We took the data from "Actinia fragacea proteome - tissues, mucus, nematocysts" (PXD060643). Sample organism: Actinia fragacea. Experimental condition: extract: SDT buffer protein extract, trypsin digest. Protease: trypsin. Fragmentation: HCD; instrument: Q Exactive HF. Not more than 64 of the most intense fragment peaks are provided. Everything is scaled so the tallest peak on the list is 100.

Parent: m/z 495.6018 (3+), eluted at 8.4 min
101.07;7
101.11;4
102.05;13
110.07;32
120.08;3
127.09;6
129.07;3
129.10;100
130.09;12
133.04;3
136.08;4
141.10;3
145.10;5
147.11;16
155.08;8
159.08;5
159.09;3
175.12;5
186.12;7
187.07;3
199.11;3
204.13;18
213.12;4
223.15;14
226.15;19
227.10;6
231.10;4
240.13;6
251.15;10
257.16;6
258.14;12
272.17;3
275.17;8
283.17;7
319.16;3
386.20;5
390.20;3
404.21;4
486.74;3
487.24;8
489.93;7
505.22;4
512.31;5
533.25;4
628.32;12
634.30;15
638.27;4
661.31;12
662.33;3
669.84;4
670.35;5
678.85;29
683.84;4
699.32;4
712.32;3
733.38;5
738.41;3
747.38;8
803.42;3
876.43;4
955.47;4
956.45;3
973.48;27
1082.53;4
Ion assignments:
147.11: y1+
275.17: y2+
404.21: y3+
533.25: y4+
634.30: y5+
747.38: y6+
876.43: y7+
973.48: y8+
487.24: y8++
628.32: y11++
678.85: y12++
512.31: b5+
738.41: b7+
669.84: b12++
129.10: y1-H2O+
130.09: y1-NH3+
257.16: y2-H2O+
258.14: y2-NH3+
386.20: y3-H2O+
955.47: y8-H2O+
956.45: y8-NH3+
213.12: b2-NH3+
101.11: a1+
489.93: precursor-NH3+++
283.17: int(GPK)
699.32: int(PELTEE)
101.07: imm(Q)
102.05: imm(E)
670.35: b12++ M+1
Proposed peptides:
1. KTGPKPELTEEQK | 99%
Modifications: none; Chemical formula: C64H109N17O23; Theoretical neutral mass: 1483.7882 Da; Mass error: -3.1 ppm; Intensity explained: 60%; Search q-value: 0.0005